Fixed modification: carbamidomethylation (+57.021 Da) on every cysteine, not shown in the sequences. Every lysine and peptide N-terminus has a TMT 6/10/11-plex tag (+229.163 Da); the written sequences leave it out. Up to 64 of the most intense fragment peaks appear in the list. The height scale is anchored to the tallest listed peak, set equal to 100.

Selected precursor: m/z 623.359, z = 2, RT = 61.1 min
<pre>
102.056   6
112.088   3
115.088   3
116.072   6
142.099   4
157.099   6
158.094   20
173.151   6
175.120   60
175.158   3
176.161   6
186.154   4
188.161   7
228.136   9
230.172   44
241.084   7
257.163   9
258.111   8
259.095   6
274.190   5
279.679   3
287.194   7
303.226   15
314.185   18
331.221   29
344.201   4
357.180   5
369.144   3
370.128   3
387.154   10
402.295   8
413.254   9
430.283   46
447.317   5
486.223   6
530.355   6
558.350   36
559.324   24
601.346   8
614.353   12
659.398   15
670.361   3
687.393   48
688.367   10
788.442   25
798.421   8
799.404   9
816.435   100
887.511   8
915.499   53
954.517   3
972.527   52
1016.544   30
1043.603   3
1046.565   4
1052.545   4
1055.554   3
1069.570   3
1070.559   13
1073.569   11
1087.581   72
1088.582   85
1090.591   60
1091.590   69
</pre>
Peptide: TVQEEVGVR
Confidence: 99%
Formula: C50[13C]4H93N14[15N]O18 | Calculated monoisotopic mass: 1244.6928 Da | Explained intensity: 60% | Protein match: Peptidase M42 family protein (Dhaf_2766, B8FX71) | Residues: 196-204 | Species: Desulfitobacterium hafniense | Observed mass: 1244.703 Da | Specificity: one end was not made by the enzyme | Residues the ladder does not order: V2-Q3
Fragment ions:
ion	m/z
b(5)	816.435
y(1)	175.120
b(6)	915.499
b(7)	972.527
b(4)	687.393
cleaved tag	230.172
b(3)	558.350
b(1)	331.221
a(5)	788.442
y(5)	559.324
y(1)-NH3	158.094
y(3)-NH3	314.185
a(4)	659.398
a(1)	303.226
precursor-H2O²⁺	614.353
y(6)	688.367
int(QEE)	387.154
y(4)-NH3	413.254
int(VQ)	228.136
b(5)-NH3	799.404
y(2)-NH3	257.163
a(6)	887.511
int(QE)	258.111
a(2)	402.295
b(5)-H2O	798.421
int(EE-H2O)	241.084
immonium E	102.056
int(VG)	157.099
int(VQEE)	486.223
a(3)	530.355
int(EE)	259.095
int(VQE)	357.180
y(2)	274.190
b(7)-H2O	954.517
int(QEE-H2O)	369.144
b(4)-NH3	670.361
immonium R-NH3	112.088

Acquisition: The sample comes from Desulfitobacterium hafniense DCB-2. Sample conditions: strain: DCB-2; material: cells; extract: OFF-Gel peptide fraction; fraction: 02. The digestion used trypsin. Spectra from Orbitrap Fusion Lumos, fragmentation method HCD.